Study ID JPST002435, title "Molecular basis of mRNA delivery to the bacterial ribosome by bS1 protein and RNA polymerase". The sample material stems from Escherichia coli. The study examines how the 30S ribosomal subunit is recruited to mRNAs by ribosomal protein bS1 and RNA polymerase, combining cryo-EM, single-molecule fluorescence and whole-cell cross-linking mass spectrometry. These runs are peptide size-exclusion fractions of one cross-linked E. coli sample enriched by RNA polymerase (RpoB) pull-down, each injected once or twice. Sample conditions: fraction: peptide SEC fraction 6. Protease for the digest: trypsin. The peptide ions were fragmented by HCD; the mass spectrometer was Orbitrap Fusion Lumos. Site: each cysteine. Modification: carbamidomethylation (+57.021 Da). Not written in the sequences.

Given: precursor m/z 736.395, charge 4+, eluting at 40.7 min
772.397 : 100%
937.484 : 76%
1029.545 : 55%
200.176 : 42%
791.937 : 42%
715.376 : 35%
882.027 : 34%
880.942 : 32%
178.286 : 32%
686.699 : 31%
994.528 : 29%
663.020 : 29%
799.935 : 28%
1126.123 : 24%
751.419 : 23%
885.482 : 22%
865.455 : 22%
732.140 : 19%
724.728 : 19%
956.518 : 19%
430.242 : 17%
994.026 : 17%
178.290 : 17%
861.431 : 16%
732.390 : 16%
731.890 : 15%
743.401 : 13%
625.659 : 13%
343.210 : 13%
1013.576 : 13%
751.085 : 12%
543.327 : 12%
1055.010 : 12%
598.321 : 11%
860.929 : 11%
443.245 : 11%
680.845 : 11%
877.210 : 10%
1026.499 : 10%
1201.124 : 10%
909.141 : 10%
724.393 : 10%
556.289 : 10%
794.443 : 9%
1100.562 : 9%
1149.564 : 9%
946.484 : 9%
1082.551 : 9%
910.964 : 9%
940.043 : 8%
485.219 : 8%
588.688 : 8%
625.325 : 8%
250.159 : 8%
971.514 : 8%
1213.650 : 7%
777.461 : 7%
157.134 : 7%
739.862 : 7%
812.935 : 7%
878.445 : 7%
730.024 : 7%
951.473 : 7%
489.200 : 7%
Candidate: HSIAFPSPEGALREPNGLLALGGDLSPAR, probability 0.90
Calculated monoisotopic mass: 2941.5410 Da
Protein match: Leucyl/phenylalanyl-tRNA--protein transferase (aat, Q8X5I5)
Organism: Escherichia coli
Observed mass: 2941.551 Da
Order taken from the database: H1-F5, P6-G17, G23-D24, P27-R29
Identified fragments: 343.210 (y3) | 430.242 (y4) | 443.245 (y9^2) | 543.327 (y5) | 556.289 (b5) | 625.325 (b18^3) | 625.659 (b18^3+i) | 663.020 (b19^3) | 686.699 (b20^3) | 715.376 (y7) | 724.393 (b21^3) | 724.728 (b21^3+i) | 731.890 (parent-H2O^4) | 732.140 (parent-NH3^4) | 732.390 (parent-NH3^4+i) | 743.401 (b22^3) | 772.397 (y8) | 880.942 (b17^2) | 885.482 (y9) | 937.484 (b18^2) | 956.518 (y10) | 994.026 (b19^2) | 994.528 (b19^2+i) | 1029.545 (b20^2)